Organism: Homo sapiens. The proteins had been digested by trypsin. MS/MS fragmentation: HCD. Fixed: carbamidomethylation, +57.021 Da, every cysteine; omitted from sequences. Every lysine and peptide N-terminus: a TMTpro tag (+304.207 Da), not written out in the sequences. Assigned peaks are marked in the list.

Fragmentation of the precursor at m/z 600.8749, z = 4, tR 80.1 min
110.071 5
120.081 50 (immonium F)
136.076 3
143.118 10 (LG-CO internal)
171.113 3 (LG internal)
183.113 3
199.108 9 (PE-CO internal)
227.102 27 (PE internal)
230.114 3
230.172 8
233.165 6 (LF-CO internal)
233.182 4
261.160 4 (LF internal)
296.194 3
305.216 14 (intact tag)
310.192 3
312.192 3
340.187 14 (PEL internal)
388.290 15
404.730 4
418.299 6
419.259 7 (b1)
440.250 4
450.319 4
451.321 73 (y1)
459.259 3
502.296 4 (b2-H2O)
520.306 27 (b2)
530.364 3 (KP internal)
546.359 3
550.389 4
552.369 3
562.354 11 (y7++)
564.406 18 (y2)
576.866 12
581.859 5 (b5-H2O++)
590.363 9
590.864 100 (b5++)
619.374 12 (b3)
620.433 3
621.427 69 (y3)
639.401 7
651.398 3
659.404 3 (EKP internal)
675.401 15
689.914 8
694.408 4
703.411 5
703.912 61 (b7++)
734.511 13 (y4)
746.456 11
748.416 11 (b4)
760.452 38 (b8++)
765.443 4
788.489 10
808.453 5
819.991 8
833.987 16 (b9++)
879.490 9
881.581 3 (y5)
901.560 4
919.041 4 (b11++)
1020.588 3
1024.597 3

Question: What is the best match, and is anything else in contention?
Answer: NTVEKPELFLGLK - 0.99